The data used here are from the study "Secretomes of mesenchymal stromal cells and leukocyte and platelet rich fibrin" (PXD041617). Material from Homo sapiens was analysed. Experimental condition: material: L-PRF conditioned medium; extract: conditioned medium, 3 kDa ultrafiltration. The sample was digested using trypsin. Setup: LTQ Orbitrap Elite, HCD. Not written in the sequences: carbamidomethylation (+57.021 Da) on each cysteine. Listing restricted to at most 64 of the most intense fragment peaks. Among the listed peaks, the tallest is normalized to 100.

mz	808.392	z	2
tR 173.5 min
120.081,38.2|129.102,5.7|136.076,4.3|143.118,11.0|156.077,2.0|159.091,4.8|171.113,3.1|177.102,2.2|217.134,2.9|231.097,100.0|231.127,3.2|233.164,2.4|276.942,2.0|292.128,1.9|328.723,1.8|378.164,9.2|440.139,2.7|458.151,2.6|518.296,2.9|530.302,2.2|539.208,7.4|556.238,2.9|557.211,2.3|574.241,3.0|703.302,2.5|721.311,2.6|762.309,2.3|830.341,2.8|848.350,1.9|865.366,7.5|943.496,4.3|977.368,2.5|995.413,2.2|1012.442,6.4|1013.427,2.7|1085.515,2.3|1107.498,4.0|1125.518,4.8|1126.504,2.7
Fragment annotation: 120.08 F immonium | 231.10 y2 | 292.13 internal FSG | 378.16 y3 | 458.15 b5-NH3 | 556.24 b6-H2O | 557.21 b6-NH3 | 574.24 b6 | 703.30 b7-H2O | 721.31 b7 | 848.35 b9-NH3 | 865.37 b9 | 995.41 b10-NH3 | 1012.44 b10 | 1107.50 b11-H2O | 1125.52 b11
Rank 1: QGSDSVFSGFLLFPD - 90%
Elemental formula: C75H106N16O24; Backbone bonds with an ion: 7 of 14; Source protein: Complement C1q subcomponent subunit C (C1QC, P02747); Position in protein: 231-245; Neutral mass: 1614.769 Da; Specificity: one end was not made by the enzyme